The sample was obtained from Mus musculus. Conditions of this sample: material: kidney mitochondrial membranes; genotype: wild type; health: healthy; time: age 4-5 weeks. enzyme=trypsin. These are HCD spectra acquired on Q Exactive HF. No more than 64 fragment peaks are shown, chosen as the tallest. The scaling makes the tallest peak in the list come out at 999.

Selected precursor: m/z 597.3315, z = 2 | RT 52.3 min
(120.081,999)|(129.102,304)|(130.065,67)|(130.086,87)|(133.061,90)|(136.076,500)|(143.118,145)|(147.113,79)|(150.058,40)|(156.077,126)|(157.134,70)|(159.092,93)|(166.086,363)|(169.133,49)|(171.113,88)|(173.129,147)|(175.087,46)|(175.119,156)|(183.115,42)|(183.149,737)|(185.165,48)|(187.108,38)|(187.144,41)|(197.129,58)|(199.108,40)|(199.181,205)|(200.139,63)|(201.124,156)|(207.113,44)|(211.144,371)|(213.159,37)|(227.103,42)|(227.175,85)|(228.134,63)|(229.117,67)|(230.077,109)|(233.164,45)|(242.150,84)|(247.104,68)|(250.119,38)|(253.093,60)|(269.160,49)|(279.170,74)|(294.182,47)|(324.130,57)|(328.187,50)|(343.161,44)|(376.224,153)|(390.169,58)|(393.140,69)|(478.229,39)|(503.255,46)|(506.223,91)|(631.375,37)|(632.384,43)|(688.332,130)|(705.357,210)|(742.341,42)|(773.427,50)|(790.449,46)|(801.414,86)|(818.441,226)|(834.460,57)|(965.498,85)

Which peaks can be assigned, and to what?
y1	166.086
y2	279.170
y3	376.224
b2	200.139
b6	705.357
b7	818.441
b2-NH3	183.115
b6-NH3	688.332
b7-NH3	801.414
a7	790.449
internal IDN	343.161
internal DNY	393.140
internal IDNY	506.223
F immonium	120.081
Y immonium	136.076

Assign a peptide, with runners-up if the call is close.
AKIDNYIPIF (prob. 99%)

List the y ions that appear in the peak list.
y1, y2 and y3.